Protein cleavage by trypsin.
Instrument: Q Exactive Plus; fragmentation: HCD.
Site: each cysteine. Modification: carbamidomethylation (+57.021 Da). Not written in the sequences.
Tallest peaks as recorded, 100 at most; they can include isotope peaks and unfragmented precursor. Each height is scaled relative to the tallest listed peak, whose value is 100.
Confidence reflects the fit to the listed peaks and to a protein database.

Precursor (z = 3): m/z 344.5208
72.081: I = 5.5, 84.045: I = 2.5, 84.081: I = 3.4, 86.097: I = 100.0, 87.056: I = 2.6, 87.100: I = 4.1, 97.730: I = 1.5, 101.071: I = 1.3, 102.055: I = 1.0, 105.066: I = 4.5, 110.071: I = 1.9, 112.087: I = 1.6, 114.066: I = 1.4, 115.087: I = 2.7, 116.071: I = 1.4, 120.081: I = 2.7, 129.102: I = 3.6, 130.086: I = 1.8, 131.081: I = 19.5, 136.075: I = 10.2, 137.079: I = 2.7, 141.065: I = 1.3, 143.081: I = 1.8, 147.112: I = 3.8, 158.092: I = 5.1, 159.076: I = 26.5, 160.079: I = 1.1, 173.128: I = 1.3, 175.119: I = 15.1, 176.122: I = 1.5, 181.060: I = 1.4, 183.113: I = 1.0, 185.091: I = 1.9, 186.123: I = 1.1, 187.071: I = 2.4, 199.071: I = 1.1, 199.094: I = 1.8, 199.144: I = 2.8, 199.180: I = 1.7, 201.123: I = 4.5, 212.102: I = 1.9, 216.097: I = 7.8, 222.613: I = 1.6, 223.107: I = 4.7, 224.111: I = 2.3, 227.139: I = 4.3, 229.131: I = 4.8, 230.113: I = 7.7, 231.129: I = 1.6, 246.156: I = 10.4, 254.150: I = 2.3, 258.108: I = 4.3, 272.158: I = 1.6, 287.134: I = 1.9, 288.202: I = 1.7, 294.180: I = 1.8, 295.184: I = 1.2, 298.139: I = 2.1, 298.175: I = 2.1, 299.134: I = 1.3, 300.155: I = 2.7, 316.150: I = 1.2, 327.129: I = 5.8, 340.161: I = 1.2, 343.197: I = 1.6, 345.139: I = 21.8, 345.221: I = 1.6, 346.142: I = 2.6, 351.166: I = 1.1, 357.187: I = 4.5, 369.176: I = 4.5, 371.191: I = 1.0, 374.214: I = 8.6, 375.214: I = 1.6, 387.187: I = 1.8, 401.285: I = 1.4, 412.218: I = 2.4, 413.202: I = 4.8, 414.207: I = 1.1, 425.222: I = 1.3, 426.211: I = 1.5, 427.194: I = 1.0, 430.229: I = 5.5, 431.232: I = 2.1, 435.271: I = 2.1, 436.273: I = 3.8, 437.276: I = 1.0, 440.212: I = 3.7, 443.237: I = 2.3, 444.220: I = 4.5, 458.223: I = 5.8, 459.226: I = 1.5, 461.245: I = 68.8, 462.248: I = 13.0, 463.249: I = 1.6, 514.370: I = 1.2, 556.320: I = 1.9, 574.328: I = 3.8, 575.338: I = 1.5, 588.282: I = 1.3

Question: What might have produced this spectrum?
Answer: SAADLISQAR
How sure: 99%

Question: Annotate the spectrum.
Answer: 84.045 imm(Q-NH3); 86.097 imm(L/I); 87.100 imm(L/I) iso1; 101.071 imm(Q); 112.087 imm(R-NH3); 115.087 AA-CO internal; 131.081 a2+; 141.065 b2-H2O+; 143.081 AA internal; 158.092 y1-NH3+; 159.076 b2+; 160.079 b2+ iso1; 173.128 IS-CO internal; 175.119 y1+; 176.122 y1+ iso1; 183.113 IS-H2O internal; 187.071 AD internal; 201.123 IS internal; 212.102 b3-H2O+; 216.097 SQ internal; 222.613 y4-NH3++; 229.131 y2-NH3+; 230.113 b3+; 231.129 y4++; 246.156 y2+; 258.108 AAD internal; 287.134 SQA internal; 300.155 ADL internal; 327.129 b4-H2O+; 357.187 y3-NH3+; 371.191 AADL internal; 374.214 y3+; 375.214 y3+ iso1; 430.229 a5+; 431.232 a5+ iso1; 440.212 b5-H2O+; 443.237 y4-H2O+; 444.220 y4-NH3+; 458.223 b5+; 459.226 b5+ iso1; 461.245 y4+; 462.248 y4+ iso1; 463.249 y4+ iso2; 556.320 y5-H2O+; 574.328 y5+